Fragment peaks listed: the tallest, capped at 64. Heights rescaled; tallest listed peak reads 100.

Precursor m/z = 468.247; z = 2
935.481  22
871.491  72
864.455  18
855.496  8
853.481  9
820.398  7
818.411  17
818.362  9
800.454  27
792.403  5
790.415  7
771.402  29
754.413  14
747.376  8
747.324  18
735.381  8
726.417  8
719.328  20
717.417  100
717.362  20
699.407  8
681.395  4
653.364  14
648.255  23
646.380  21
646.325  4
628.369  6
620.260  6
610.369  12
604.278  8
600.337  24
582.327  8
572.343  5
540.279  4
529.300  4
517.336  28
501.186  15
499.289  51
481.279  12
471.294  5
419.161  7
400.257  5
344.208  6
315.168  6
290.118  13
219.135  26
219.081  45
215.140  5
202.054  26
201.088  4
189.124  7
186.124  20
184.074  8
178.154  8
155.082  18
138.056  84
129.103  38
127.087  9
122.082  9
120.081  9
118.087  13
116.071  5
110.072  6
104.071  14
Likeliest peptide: AM[Oxidation]AEGKITV
Match probability: 99%
Next best: none in contention
Formula: C39H70N10O14S | Calculated monoisotopic mass: 934.4794 Da | Cleavages seen: 7 of 8 | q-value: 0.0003 | Source protein: Periplakin (PPL, O60437) | Protein positions: 1106-1114 | Organism: Homo sapiens | Residues the ladder does not order: G5-K6
Labelled peaks:
- y1, 118.087
- b2-64, 155.082
- b2, 219.081
- y2, 219.135
- b3, 290.118
- int. EGK, 315.168
- int. GKIT, 400.257
- b4, 419.161
- y5, 517.336
- b6-64, 540.279
- b6, 604.278
- y6-18, 628.369
- y6, 646.380
- b7-64, 653.364
- y7-18, 699.407
- b7, 717.362
- y7, 717.417
- b8-64, 754.413
- a8, 790.415
- y8-64, 800.454
- b8, 818.411
- y8, 864.455

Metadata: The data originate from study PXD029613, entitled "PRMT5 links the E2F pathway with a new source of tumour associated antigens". The sample was obtained from Homo sapiens. Sample conditions: strain: HCT116; material: colon cancer cells. These are peptides measured without any protease digest. Instrument for these spectra: Orbitrap Fusion Lumos.